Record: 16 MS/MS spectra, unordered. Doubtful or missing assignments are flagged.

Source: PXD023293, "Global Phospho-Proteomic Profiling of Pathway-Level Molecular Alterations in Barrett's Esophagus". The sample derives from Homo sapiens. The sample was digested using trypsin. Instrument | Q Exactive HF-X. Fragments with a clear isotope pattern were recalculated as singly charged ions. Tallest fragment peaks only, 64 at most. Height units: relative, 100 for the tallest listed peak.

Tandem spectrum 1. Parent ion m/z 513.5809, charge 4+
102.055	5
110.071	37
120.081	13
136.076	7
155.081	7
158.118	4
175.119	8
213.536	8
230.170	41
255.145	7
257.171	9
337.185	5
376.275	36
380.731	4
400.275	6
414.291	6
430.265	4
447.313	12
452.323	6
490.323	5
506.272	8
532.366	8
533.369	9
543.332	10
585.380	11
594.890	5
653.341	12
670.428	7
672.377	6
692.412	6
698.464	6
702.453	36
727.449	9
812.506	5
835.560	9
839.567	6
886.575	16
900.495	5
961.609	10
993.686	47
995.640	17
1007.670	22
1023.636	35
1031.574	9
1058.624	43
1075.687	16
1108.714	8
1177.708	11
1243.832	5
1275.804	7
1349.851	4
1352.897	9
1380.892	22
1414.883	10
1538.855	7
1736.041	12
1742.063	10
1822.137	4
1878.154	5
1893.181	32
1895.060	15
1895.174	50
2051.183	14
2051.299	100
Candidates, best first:
#1 [+229.1629]-K[+229.1629]DLQN[+0.9840]FLK[+229.1629]K[+229.1629] (95%)
Fragment annotation: 120.08 Imm-F, 230.17 tag ion, 376.28 y1, 702.45 b2, 993.69 y4, 1058.62 b5, 1108.71 y5, 1349.85 y7, 2051.30 p

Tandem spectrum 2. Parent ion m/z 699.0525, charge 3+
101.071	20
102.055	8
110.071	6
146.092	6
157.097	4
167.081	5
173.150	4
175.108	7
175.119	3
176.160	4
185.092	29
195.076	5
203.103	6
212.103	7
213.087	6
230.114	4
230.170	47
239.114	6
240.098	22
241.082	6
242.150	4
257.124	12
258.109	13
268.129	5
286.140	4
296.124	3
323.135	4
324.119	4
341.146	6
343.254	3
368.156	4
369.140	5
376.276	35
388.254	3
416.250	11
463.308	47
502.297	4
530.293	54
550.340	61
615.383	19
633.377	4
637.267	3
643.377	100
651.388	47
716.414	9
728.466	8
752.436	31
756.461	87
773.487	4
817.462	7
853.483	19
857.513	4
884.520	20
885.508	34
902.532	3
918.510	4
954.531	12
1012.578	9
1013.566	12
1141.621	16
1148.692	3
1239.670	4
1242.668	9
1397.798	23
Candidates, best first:
#1 [+229.1629]-WNLLQQQ[+0.9840]TTTTSSK[+229.1629] (55%)
#2 [+229.1629]-WNLLQQ[+0.9840]QTTTTSSK[+229.1629] (25%)
#3 [+229.1629]-WNLLQ[+0.9840]QQTTTTSSK[+229.1629] (20%)
Fragment annotation, taking the likeliest candidate: 101.07 Imm-Q, 175.11 int(TT-CO), 185.09 int(TT-H2O), 203.10 int(TT), 230.11 int(QQ[+0.9840]-CO), 230.17 tag ion, 242.15 int(LQ), 257.12 int(QQ), 258.11 int(QQ[+0.9840]), 376.28 y1, 388.25 a1, 416.25 b1, 463.31 y2, 502.30 a2, 530.29 b2, 550.34 y3, 615.38 a3, 633.38 y4-H2O, 643.38 b3, 651.39 y4, 728.47 a4, 752.44 y5, 756.46 b4, 853.48 y6, 884.52 b5, 954.53 y7, 1012.58 b6, 1141.62 b7, 1242.67 b8

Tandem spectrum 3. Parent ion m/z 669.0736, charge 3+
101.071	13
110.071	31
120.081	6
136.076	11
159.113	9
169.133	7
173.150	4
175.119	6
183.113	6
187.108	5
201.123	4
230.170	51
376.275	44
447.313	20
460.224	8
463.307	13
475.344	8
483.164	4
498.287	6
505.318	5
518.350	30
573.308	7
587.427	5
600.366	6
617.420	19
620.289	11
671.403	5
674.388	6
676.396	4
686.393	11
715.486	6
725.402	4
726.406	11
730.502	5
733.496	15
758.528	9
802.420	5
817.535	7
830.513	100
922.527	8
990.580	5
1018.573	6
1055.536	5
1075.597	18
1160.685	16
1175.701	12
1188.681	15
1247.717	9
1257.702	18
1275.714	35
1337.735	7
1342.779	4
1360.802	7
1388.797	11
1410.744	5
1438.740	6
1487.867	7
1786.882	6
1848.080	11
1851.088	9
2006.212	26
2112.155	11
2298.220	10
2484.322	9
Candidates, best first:
#1 [+229.1629]-K[+229.1629]QN[+0.9840]GMGLSIVAAK[+229.1629] (99%)
Fragment annotation: 101.07 Imm-Q, 183.11 int(LS-H2O), 201.12 int(LS), 230.17 tag ion, 376.28 y1, 447.31 y2, 518.35 y3, 587.43 b1, 617.42 y4, 686.39 b9-NH3(2+), 715.49 b2, 730.50 y5, 817.54 y6, 830.51 b3, 990.58 a5, 1018.57 b5, 1075.60 b6, 1160.69 a7, 1175.70 y10, 1188.68 b7, 1247.72 a8, 1257.70 b8-H2O, 1275.71 b8, 1360.80 a9, 1388.80 b9, 1487.87 b10

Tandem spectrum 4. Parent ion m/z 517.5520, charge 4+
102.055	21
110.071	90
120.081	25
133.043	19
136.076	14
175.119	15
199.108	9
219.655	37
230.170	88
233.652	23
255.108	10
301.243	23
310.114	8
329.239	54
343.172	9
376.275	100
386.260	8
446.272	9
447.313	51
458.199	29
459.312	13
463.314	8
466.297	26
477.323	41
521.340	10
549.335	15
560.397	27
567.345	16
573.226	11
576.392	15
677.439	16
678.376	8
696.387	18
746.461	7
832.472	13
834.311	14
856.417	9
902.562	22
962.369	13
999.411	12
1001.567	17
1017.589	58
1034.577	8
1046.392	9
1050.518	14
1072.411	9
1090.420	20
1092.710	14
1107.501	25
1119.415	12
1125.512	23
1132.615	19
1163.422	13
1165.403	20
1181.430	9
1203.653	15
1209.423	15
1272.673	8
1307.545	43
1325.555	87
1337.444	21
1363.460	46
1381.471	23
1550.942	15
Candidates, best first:
#1 TK[+229.1629]STGGAPTFNVTVTK[+229.1629] (90%)
Fragment annotation: 120.08 Imm-F, 230.17 tag ion, 376.28 y1, 459.31 b2, 477.32 y2, 576.39 y3, 677.44 y4, 832.47 b7

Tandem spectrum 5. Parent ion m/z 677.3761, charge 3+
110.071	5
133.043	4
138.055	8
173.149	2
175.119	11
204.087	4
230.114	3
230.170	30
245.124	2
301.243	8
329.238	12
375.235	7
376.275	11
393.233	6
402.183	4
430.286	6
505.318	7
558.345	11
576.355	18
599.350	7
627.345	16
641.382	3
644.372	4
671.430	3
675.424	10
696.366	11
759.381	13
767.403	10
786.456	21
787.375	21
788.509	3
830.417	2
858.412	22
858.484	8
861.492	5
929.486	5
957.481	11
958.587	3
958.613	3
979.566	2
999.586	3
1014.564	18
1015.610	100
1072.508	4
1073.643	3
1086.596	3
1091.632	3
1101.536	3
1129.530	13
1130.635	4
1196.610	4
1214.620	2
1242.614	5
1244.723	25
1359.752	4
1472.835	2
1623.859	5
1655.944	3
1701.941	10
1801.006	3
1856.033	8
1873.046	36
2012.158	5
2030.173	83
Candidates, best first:
#1 [+229.1629]-YPHC[+57.0215]AVN[+0.9840]GLLVAEK[+229.1629] (99%)
Fragment annotation: 110.07 Imm-H, 133.04 Imm-C(cam), 230.17 tag ion, 376.28 y1, 393.23 b1, 505.32 y2, 558.35 y3-H2O, 576.36 y3, 599.35 a3, 627.35 b3, 675.42 y4, 759.38 a4, 787.38 b4, 788.51 y5, 830.42 a5, 858.41 b5, 929.49 a6, 957.48 b6, 958.61 y7, 1072.51 b7, 1073.64 y8, 1101.54 a8, 1129.53 b8, 1214.62 a9, 1242.61 b9

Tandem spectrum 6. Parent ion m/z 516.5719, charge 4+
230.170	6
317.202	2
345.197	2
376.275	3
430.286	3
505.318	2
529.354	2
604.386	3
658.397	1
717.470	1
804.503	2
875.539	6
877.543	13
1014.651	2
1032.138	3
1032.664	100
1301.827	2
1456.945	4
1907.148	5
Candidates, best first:
#1 [+229.1629]-N[+0.9840]YVPPK[+229.1629]GDK[+229.1629]K[+229.1629] (65%)
#2 [+229.1629]-ARFLPGK[+229.1629]DLTEK[+229.1629] as its M+1 isotope (10%)
Fragment annotation, taking the likeliest candidate: 230.17 tag ion, 317.20 a1, 345.20 b1, 376.28 y1, 1032.14 p(2+), 1456.95 y7

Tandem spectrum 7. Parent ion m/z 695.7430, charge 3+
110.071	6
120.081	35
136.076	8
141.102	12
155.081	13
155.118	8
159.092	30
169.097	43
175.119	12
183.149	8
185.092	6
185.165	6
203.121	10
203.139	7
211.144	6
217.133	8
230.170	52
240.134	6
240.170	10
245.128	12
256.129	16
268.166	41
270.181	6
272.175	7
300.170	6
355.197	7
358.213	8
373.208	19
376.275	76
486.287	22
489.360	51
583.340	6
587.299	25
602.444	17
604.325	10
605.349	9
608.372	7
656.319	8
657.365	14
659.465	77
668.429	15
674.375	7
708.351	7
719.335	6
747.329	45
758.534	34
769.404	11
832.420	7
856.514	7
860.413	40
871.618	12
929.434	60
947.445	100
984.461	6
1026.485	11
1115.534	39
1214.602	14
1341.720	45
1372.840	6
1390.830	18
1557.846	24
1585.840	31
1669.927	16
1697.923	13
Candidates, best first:
#1 [+229.1629]-N[+0.9840]AGNC[+57.0215]LSPAVIVGLLK[+229.1629] (65%)
#2 [+229.1629]-NAGN[+0.9840]C[+57.0215]LSPAVIVGLLK[+229.1629] (35%)
Fragment annotation, taking the likeliest candidate: 141.10 int(PA-CO), 169.10 int(PA), 185.09 int(SP), 230.17 tag ion, 256.13 int(SPA), 268.17 int(PAV), 270.18 int(IVG), 355.20 int(SPAV), 376.28 y1, 489.36 y2, 587.30 b4, 602.44 y3, 659.47 y4, 719.34 a5, 747.33 b5, 758.53 y5, 832.42 a6, 860.41 b6, 871.62 y6, 929.43 b7-H2O, 947.45 b7, 1026.49 b8-H2O, 1115.53 b9, 1214.60 b10

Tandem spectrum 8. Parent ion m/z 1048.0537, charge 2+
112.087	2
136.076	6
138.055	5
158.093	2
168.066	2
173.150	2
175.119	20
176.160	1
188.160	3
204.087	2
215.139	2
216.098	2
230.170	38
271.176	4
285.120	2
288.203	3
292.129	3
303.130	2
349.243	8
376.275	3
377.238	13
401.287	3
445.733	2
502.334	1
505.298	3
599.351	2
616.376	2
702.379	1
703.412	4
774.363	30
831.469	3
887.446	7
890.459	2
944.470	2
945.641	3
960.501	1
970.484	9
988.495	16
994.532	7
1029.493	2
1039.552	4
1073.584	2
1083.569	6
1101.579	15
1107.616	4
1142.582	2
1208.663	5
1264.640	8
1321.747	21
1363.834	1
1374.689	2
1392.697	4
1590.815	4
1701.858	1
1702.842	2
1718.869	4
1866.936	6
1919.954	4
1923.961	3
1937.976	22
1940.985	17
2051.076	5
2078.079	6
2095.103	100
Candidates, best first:
#1 [+229.1629]-FQD[-18.0106]GDLTLYQSNTILR (45%)
#2 [+229.1629]-FQDGD[-18.0106]LTLYQSNTILR (45%)
Fragment annotation, taking the likeliest candidate: 112.09 Imm-R-NH3, 136.08 Imm-Y, 158.09 y1-NH3, 175.12 y1, 215.14 int(LT), 216.10 int(QS), 230.17 tag ion, 271.18 y2-NH3, 285.12 int(SNT-H2O), 288.20 y2, 292.13 int(YQ), 303.13 int(SNT), 349.24 a1, 377.24 b1, 401.29 y3, 502.33 y4, 505.30 b2, 599.35 y5-NH3, 616.38 y5, 703.41 y6, 774.36 b5, 831.47 y7, 887.45 b6, 960.50 a7, 970.48 b7-H2O, 988.50 b7, 994.53 y8, 1073.58 a8, 1083.57 b8-H2O, 1101.58 b8, 1107.62 y9, 1208.66 y10, 1264.64 b9, 1321.75 y11, 1374.69 b10-H2O, 1392.70 b10, 1590.82 y14, 1701.86 y15-NH3, 1718.87 y15, 2095.10 p

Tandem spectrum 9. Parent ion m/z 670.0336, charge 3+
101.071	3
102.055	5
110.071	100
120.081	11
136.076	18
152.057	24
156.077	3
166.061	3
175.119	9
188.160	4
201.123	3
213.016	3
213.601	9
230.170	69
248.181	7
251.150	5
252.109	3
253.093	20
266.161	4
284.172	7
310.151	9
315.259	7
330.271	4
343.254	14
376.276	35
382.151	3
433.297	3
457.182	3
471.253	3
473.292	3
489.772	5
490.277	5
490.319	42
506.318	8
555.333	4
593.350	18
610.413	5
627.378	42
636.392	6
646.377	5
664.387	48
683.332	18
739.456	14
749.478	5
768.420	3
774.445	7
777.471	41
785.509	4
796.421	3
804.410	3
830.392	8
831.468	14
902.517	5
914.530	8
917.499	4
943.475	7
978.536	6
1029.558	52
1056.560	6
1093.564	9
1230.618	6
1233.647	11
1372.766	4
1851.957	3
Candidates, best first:
#1 [+229.1629]-LYSAIHDFGFHNK[+229.1629] as its M+1 isotope (99%)
Fragment annotation: 110.07 Imm-H, 120.08 Imm-F, 136.08 Imm-Y, 230.17 tag ion, 251.15 int(IH), 252.11 int(HN), 253.09 int(HD), 315.26 a1, 343.25 b1, 376.28 y1, 457.18 int(HDFG), 473.29 y2-NH3, 489.77 y6(2+), 490.28 y6(2+)+i, 490.32 y2, 506.32 b2, 593.35 b3, 627.38 y3, 636.39 a4, 646.38 b4-H2O, 664.39 b4, 749.48 a5, 774.45 y4, 777.47 b5, 831.47 y5, 914.53 b6, 978.54 y6, 1029.56 b7, 1093.56 y7, 1230.62 y8, 1233.65 b9

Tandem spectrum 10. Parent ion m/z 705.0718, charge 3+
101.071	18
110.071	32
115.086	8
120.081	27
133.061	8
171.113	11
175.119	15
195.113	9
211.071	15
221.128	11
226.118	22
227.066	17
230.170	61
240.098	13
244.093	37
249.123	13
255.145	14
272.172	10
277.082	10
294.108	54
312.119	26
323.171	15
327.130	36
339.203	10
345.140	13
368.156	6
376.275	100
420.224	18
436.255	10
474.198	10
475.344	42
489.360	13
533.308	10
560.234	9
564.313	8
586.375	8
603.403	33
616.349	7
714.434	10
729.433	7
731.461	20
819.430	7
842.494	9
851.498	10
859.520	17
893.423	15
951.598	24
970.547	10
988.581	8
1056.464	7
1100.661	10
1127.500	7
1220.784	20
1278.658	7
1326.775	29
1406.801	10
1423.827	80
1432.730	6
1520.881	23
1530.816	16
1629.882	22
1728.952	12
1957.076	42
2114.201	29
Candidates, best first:
#1 [+229.1629]-TSSMAGELRPASLVVLPR (65%)
Fragment annotation: 175.12 y1, 230.17 tag ion, 255.15 y2-NH3, 272.17 y2, 893.42 b7, 951.60 y9, 1220.78 y11, 1530.82 b13, 1629.88 b14, 1728.95 b15

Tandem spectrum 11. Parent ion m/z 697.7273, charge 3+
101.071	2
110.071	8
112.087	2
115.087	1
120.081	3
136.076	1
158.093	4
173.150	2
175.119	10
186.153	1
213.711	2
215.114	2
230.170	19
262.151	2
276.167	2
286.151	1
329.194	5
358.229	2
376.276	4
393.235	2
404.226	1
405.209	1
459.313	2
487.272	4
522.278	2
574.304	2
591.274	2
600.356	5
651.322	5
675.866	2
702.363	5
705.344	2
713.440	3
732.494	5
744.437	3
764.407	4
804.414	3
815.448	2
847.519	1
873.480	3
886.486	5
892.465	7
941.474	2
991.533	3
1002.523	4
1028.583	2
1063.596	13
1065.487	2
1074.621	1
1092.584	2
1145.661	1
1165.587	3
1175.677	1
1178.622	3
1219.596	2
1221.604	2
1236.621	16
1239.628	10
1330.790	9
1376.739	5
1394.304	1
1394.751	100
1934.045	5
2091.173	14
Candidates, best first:
#1 [+229.1629]-QELILSN[+0.9840]SEDK[+229.1629]SIR (99%)
Fragment annotation: 101.07 Imm-Q, 112.09 Imm-R-NH3, 158.09 y1-NH3, 175.12 y1, 230.17 tag ion, 358.23 b1, 487.27 b2, 600.36 b3, 713.44 b4, 732.49 y4, 847.52 y5, 1028.58 b7, 1063.60 y7, 1178.62 y8, 2091.17 p

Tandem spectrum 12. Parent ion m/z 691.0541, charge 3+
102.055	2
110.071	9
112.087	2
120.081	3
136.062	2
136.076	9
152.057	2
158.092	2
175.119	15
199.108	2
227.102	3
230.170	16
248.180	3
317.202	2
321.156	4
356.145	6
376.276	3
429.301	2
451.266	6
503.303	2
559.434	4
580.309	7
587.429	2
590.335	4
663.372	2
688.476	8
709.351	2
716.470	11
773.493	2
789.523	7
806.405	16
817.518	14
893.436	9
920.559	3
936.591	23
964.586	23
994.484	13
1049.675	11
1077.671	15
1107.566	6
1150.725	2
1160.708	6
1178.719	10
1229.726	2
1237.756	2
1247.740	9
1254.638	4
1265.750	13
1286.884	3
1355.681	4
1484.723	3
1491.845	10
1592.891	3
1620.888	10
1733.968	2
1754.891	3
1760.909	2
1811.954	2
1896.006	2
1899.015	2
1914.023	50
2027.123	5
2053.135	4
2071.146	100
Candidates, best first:
#1 [+229.1629]-K[+229.1629]ETFLTSPEELYR (99%)
Fragment annotation: 102.06 Imm-E, 112.09 Imm-R-NH3, 120.08 Imm-F, 136.08 Imm-Y, 158.09 y1-NH3, 175.12 y1, 199.11 int(PE-CO), 227.10 int(PE), 230.17 tag ion, 321.16 y2-NH3, 356.15 int(PEE), 451.27 y3, 559.43 a1, 580.31 y4, 587.43 b1, 688.48 a2, 709.35 y5, 716.47 b2, 789.52 a3, 806.41 y6, 817.52 b3, 893.44 y7, 936.59 a4, 964.59 b4, 994.48 y8, 1049.68 a5, 1077.67 b5, 1107.57 y9, 1150.73 a6, 1160.71 b6-H2O, 1178.72 b6, 1237.76 a7, 1247.74 b7-H2O, 1254.64 y10, 1265.75 b7, 1355.68 y11, 1484.72 y12, 1491.85 b9, 1592.89 a10, 1620.89 b10, 1733.97 b11, 2071.15 p

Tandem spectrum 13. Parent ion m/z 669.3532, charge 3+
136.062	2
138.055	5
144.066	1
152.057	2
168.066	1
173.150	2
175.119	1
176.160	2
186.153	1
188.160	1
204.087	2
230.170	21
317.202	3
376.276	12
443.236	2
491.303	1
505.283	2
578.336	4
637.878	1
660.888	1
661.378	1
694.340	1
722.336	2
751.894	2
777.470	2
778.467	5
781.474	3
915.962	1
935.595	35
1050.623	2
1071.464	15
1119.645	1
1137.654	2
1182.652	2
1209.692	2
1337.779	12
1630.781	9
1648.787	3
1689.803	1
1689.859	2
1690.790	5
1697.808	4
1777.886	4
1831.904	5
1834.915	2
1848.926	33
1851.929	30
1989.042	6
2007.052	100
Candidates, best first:
#1 [+229.1629]-SSTGC[+57.0215]FSN[+0.9840]K[+229.1629]SDK[+229.1629] (99%)
Fragment annotation: 230.17 tag ion, 317.20 b1, 376.28 y1, 491.30 y2, 505.28 b3, 578.34 y3, 694.34 a5, 722.34 b5, 935.60 y4, 1050.62 y5, 1071.46 b8, 1119.65 y6-H2O, 1137.65 y6, 1630.78 b11, 1689.86 y11

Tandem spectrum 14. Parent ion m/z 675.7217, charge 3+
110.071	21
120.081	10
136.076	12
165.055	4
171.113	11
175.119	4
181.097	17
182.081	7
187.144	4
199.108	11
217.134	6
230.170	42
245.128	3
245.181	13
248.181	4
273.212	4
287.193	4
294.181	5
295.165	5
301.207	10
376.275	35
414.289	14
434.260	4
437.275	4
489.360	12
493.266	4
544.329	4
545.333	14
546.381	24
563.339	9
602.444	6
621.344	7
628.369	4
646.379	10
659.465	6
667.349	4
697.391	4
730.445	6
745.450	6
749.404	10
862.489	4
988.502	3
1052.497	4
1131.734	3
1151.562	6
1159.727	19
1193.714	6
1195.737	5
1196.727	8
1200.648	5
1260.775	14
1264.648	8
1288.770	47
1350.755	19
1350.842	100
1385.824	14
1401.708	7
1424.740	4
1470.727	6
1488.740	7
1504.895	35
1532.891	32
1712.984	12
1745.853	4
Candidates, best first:
#1 [+229.1629]-ALMTVGK[+229.1629]EPFPTIY (99%)
Fragment annotation: 120.08 Imm-F, 136.08 Imm-Y, 182.08 y1, 230.17 tag ion, 273.21 a1, 295.17 y2, 301.21 b1, 414.29 b2, 493.27 y4, 544.33 int(GK[+229.1629]E), 545.33 b3, 628.37 b4-H2O, 646.38 b4, 745.45 b5, 1131.73 a7, 1159.73 b7, 1260.78 a8, 1288.77 b8, 1385.82 b9, 1504.90 a10, 1532.89 b10, 1712.98 b12-H2O

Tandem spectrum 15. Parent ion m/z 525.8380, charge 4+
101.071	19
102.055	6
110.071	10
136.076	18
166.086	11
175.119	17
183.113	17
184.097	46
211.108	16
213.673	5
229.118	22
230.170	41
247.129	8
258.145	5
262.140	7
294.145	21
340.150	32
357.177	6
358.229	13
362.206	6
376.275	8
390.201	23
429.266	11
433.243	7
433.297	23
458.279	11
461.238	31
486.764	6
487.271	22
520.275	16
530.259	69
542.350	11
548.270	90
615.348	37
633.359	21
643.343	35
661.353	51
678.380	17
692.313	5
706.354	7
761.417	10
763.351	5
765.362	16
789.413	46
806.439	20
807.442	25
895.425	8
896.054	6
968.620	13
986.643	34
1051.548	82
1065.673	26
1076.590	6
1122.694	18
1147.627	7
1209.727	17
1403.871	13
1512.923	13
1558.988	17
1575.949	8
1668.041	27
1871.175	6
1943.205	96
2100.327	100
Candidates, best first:
#1 [+229.1629]-GAAIPAK[+229.1629]GAK[+229.1629]N[+0.9840]GK[+229.1629] (40%)
Fragment annotation: 230.17 tag ion, 358.23 b2, 376.28 y1, 429.27 b3, 433.30 y2, 542.35 b4, 1558.99 y9, 1668.04 b11, 2100.33 p

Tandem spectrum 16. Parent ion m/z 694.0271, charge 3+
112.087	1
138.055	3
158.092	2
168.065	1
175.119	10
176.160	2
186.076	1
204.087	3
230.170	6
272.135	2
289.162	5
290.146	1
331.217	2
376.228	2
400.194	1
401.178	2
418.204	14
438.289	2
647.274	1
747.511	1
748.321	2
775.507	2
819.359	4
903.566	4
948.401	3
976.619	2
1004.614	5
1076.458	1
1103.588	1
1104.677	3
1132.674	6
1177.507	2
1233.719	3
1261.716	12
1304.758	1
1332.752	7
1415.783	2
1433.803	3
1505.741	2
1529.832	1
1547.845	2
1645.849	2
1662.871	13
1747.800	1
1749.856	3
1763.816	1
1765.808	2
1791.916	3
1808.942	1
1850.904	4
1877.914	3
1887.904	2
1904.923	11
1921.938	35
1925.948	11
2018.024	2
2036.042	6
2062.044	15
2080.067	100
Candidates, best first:
#1 [+229.1629]-TSK[+229.1629]QTQEATNDQ[+0.9840]NR (70%)
#2 [+229.1629]-TSK[+229.1629]QTQEATNDQN[+0.9840]R (30%)
Fragment annotation, taking the likeliest candidate: 112.09 Imm-R-NH3, 158.09 y1-NH3, 175.12 y1, 230.17 tag ion, 272.14 y2-NH3, 289.16 y2, 331.22 b1, 400.19 y3-H2O, 401.18 y3-NH3, 418.20 y3, 647.27 y5, 747.51 a3, 748.32 y6, 775.51 b3, 819.36 y7, 903.57 b4, 948.40 y8, 976.62 a5, 1004.61 b5, 1076.46 y9, 1104.68 a6, 1132.67 b6, 1177.51 y10, 1233.72 a7, 1261.72 b7, 1304.76 a8, 1332.75 b8, 1415.78 b9-H2O, 1433.80 b9, 1529.83 b10-H2O, 1547.85 b10, 1645.85 b11-NH3, 1662.87 b11, 1749.86 y13, 1791.92 b12, 2080.07 p